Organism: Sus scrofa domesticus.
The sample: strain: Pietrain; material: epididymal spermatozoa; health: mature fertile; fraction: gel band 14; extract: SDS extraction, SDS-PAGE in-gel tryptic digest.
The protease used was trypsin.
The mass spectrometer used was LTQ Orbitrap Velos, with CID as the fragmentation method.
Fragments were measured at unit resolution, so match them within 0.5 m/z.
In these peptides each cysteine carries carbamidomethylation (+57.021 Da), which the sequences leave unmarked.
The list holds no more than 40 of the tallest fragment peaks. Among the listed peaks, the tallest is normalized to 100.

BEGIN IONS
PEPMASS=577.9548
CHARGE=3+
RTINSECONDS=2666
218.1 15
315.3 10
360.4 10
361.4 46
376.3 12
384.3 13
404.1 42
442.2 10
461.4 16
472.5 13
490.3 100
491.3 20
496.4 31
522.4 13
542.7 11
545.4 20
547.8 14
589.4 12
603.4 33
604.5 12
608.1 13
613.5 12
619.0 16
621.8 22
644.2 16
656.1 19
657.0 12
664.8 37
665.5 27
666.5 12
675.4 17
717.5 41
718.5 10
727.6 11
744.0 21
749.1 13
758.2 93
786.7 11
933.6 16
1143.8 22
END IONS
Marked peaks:
b2	218.1
y3	361.4
a3	376.3
b3	404.1
y4	490.3
y4 13C	491.3
b5	589.4
y5	603.4
y5 13C	604.5
b11(2+)	621.8
y12-H2O(2+)	656.1
y12(2+)	664.8
y6	717.5
y6 13C	718.5
y13-H2O(2+)	749.1
y13(2+)	758.2
y14(2+)	786.7
y8	933.6
y10	1143.8
Interpretation: CGWGKPISENLESVR
Estimated probability: 0.99
Share of listed intensity explained: 64% | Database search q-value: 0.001 | Source protein: Sperm acrosome membrane-associated protein 1 (SPACA1, D5K8A9) | Taxon: Sus scrofa | Order not fixed by the main ion series: G4-K5, P6-I7, S8-E9, S13-R15